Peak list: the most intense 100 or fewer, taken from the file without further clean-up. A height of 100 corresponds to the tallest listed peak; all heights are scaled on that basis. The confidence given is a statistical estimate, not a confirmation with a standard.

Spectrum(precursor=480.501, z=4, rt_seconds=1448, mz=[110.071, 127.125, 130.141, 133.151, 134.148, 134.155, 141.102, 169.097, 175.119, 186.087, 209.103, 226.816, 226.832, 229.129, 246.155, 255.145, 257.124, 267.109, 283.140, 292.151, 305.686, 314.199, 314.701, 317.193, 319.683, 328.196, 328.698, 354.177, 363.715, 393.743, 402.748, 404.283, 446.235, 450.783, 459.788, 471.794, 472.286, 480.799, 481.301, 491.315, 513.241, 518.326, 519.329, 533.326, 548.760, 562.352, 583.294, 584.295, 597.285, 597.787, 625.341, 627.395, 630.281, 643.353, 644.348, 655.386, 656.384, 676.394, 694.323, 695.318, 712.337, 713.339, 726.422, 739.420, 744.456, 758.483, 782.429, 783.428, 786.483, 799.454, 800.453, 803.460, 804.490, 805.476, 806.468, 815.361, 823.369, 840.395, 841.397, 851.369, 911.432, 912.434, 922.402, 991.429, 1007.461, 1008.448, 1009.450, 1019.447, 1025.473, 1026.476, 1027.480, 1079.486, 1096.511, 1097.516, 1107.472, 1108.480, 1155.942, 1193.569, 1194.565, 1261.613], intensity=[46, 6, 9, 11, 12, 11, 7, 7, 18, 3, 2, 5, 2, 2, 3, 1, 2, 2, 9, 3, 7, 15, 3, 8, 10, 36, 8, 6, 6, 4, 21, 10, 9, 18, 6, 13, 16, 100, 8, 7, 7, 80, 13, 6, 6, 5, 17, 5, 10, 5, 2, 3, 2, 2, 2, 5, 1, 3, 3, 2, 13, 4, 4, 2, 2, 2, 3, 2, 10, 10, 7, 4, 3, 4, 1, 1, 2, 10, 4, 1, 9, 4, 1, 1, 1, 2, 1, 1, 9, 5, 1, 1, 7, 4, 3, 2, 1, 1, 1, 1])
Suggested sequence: [+304.2071]-VNHAPANAQEHEAAR, 0.99
Mods: a TMTpro tag on the N-terminus
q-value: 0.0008
Measured neutral mass: 1917.975 Da
Fragment matches:
ion	m/z
imm(H)	110.071
reporter ion	127.125
reporter ion	130.141
reporter ion	133.151
reporter ion	134.148
reporter ion	134.155
AP-CO internal	141.102
AP internal	169.097
y(1)	175.119
AN internal	186.087
HA internal	209.103
y(2)-NH3	229.129
y(2)	246.155
ANA internal	257.124
EH internal	267.109
PAN internal	283.140
y(5)++	292.151
y(3)	317.193
b(3)-NH3++	319.683
b(3)++	328.196
b(3)++ M+1	328.698
APAN internal	354.177
b(4)++	363.715
b(1)	404.283
y(4)	446.235
y(9)++	513.241
b(2)	518.326
b(2) M+1	519.329
y(10)++	548.760
y(5)	583.294
y(5) M+1	584.295
y(11)++	597.285
y(11)++ M+1	597.787
a(3)	627.395
b(3)	655.386
b(3) M+1	656.384
y(6)-H2O	694.323
y(6)	712.337
y(6) M+1	713.339
b(4)	726.422
y(7)-NH3	823.369
y(7)	840.395
y(7) M+1	841.397
y(8)	911.432
y(8) M+1	912.434
y(9)-H2O	1007.461
y(9)-NH3	1008.448
y(9)-NH3 M+1	1009.450
y(9)	1025.473
y(9) M+1	1026.476
y(9) M+2	1027.480
y(10)-NH3	1079.486
y(10)	1096.511
y(10) M+1	1097.516
y(11)	1193.569
y(11) M+1	1194.565

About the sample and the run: The proteins were cleaved with trypsin. MS/MS acquired on Orbitrap Fusion Lumos.